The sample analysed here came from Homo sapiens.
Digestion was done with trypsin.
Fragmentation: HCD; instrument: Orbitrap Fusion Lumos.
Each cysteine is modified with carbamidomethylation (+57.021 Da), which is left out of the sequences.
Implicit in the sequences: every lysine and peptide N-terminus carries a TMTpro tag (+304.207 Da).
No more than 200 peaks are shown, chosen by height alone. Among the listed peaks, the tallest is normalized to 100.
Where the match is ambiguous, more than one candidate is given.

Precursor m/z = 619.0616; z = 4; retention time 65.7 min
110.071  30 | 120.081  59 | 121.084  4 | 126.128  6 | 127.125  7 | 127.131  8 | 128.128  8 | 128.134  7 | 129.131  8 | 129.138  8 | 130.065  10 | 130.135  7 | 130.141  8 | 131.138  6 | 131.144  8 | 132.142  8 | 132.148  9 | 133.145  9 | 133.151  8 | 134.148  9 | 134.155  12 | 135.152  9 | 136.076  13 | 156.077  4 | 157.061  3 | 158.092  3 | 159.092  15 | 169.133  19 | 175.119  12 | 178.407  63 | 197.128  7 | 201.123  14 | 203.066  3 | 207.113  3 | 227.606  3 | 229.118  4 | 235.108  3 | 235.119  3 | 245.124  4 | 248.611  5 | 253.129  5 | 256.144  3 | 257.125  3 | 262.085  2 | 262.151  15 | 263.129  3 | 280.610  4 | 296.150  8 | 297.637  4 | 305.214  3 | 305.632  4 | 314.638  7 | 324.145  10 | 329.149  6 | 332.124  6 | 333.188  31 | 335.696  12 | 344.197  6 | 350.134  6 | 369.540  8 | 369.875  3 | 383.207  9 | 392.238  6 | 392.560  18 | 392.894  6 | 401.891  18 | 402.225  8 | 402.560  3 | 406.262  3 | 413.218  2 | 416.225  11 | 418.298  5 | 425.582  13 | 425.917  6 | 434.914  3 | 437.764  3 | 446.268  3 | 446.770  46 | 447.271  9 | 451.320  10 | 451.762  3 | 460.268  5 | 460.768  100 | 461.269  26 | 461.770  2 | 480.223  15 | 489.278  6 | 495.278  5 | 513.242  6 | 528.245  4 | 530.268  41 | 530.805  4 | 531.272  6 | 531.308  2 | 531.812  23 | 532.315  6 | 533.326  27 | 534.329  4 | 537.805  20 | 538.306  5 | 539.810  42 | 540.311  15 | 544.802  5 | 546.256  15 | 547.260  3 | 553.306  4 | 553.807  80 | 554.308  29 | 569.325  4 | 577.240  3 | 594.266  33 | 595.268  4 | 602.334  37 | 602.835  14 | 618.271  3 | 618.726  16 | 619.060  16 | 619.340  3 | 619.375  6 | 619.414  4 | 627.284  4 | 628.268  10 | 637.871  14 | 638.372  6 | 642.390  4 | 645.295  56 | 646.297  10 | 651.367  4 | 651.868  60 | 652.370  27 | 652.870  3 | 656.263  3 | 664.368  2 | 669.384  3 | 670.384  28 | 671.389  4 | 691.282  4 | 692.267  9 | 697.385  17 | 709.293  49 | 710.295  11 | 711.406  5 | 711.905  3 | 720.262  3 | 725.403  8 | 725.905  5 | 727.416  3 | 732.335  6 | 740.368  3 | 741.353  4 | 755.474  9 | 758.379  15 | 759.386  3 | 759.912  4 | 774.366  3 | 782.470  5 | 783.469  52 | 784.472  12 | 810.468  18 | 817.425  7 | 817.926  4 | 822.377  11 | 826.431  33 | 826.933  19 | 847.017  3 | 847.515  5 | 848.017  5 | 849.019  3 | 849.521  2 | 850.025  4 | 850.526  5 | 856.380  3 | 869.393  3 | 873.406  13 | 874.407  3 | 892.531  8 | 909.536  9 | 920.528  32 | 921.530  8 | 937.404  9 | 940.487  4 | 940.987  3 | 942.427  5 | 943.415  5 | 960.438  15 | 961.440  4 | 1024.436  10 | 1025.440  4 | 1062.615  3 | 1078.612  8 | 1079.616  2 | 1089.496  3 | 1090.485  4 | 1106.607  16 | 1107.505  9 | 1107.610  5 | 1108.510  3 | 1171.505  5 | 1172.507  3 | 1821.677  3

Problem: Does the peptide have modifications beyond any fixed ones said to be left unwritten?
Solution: Yes (oxidation on M15).

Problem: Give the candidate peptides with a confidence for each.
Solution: LDHLHWPVFSDLDNM(+15.99)ASR [almost certain]

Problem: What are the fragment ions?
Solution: 460.768 b(5)^2; 553.807 b(6)^2; 651.868 b(8)^2; 120.081 immonium F; 645.295 y(6)-CH4SO; 783.469 b(4); 709.293 y(6); 530.268 y(5)-CH4SO; 602.334 b(7)^2; 594.266 y(5); 826.431 b(11)^2; 920.528 b(5); 333.188 y(3); 110.071 immonium H; 554.308 b(6)^2 iso1; 670.384 b(3); 652.370 b(8)^2 iso1; 533.326 b(2); 461.269 b(5)^2 iso1; 826.933 b(11)^2 iso1; 169.133 PV-CO internal; 401.891 b(7)^3; 1106.607 b(6); 619.060 prec^4; 480.223 y(4); 262.151 y(2); 758.379 y(7)-CH4SO; 159.092 immonium W; 960.438 y(9)-CH4SO; 546.256 PVFSD internal; 602.835 b(7)^2 iso1; 201.123 DL-CO internal; 873.406 y(8)-CH4SO; 134.155 tag reporter; 335.696 b(3)^2; 784.472 b(4) iso1; 175.119 y(1); 416.225 y(4)-CH4SO; 710.295 y(6) iso1; 822.377 y(7); 646.297 y(6)-CH4SO iso1; 324.145 HW internal; 1024.436 y(9); 133.145 tag reporter; 937.404 y(8); 755.474 a(4); 134.148 tag reporter; 132.148 tag reporter; 383.207 WPV internal; 1107.505 y(10)-CH4SO; 135.152 tag reporter; 692.267 y(6)-NH3; 130.141 tag reporter; 921.530 b(5) iso1; 892.531 a(5); 369.540 b(6)^3; 725.403 b(9)^2; 128.128 tag reporter; 129.131 tag reporter; 127.131 tag reporter; 133.151 tag reporter; 132.142 tag reporter; 131.144 tag reporter; 129.138 tag reporter; 1078.612 a(6); 296.150 HW-CO internal; 402.225 b(7)^3 iso1; 127.125 tag reporter; 128.134 tag reporter; 130.135 tag reporter; 817.425 b(11)-H2O^2; 197.128 PV internal; 126.128 tag reporter; 344.197 PVF internal; 392.238 b(4)^2; 131.138 tag reporter; 350.134 FSD internal; 332.124 FSD-H2O internal; 531.272 y(5)-CH4SO iso1; 725.905 b(9)^2 iso1; 544.802 b(6)-H2O^2; 1107.610 b(6) iso1; 1171.505 y(10); 418.298 b(1); 759.912 b(10)-H2O^2; 595.268 y(5) iso1; 671.389 b(3) iso1; 940.487 b(13)^2; 691.282 y(6)-H2O; 297.637 y(5)^2; 245.124 y(2)-NH3; 229.118 DL internal; 961.440 y(9)-CH4SO iso1; 534.329 b(2) iso1; 642.390 a(3); 817.926 b(11)-H2O^2 iso1; 121.084 immonium F iso1; 1025.440 y(9) iso1; 1108.510 y(10)-CH4SO iso1; 158.092 y(1)-NH3; 305.214 cleaved tag; 577.240 y(5)-NH3; 874.407 y(8)-CH4SO iso1; 451.762 b(5)-H2O^2; 207.113 FS-CO internal; 940.987 b(13)^2 iso1; 434.914 b(8)^3; 369.875 b(6)^3 iso1; 235.108 FS internal; 402.560 b(7)^3 iso2; 652.870 b(8)^2 iso2; 547.260 PVFSD internal iso1; 203.066 SD internal; 1172.507 y(10) iso1; 759.386 y(7)-CH4SO iso1; 461.770 b(5)^2 iso2; 262.085 NM(+15.99) internal; 1079.616 a(6) iso1

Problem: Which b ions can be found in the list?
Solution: b1, b2, b3, b4, b5, b6, b7, b8, b9, b11 and b13.

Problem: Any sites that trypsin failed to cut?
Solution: Zero.